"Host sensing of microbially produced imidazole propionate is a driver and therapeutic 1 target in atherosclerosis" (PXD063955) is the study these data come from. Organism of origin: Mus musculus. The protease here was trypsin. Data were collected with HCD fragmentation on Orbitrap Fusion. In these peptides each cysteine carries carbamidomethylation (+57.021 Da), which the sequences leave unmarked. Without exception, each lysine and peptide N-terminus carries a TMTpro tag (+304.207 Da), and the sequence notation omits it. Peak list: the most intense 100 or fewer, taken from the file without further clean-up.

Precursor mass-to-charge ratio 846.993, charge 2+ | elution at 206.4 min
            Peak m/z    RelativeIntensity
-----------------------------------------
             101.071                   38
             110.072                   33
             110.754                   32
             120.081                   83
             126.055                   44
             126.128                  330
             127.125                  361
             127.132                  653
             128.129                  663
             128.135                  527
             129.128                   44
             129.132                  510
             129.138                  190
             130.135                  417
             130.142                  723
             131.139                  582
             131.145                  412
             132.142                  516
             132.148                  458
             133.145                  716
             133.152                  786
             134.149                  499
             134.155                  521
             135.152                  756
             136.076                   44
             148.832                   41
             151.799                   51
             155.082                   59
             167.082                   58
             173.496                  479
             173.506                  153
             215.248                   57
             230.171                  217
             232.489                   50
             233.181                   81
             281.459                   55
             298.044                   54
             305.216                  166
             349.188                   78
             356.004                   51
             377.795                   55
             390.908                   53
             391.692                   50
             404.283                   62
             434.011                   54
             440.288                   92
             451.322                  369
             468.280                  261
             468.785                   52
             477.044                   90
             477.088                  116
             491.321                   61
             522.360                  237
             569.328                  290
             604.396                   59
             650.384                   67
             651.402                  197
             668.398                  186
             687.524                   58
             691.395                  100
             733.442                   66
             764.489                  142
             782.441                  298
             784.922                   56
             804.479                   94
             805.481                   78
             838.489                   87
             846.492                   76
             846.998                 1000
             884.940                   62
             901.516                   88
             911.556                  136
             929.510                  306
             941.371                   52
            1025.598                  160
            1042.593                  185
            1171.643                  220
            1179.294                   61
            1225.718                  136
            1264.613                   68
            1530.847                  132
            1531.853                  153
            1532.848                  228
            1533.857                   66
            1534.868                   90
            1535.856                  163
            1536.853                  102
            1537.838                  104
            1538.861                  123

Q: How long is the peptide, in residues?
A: Its length is 9 residues.

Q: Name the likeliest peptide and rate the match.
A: YTVNFLEAK
Est. probability: 99%

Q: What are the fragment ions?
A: 120.081 F immonium | 126.128 tag reporter | 127.125 tag reporter | 127.132 tag reporter | 128.129 tag reporter | 128.135 tag reporter | 129.128 tag reporter | 129.132 tag reporter | 129.138 tag reporter | 130.135 tag reporter | 130.142 tag reporter | 131.139 tag reporter | 131.145 tag reporter | 132.142 tag reporter | 132.148 tag reporter | 133.145 tag reporter | 133.152 tag reporter | 134.149 tag reporter | 134.155 tag reporter | 135.152 tag reporter | 136.076 Y immonium | 305.216 tag ion | 440.288 a1 | 451.322 y1 | 468.280 b1 | 522.360 y2 | 569.328 b2 | 650.384 b3-H2O | 651.402 y3 | 668.398 b3 | 764.489 y4 | 782.441 b4 | 838.489 precursor-NH3^2 | 846.998 precursor^2 | 901.516 a5 | 911.556 y5 | 929.510 b5 | 1025.598 y6 | 1042.593 b6 | 1171.643 b7 | 1225.718 y8

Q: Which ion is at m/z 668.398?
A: Ion b3 is the peak at m/z 668.398: the first 3 residues (YTV), charge 1+.

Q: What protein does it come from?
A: Histone-arginine methyltransferase CARM1 (Carm1, Q9WVG6), residues 356 to 364.

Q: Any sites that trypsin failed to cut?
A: No site was missed.

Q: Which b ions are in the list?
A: b1, b2, b3, b4, b5, b6 and b7.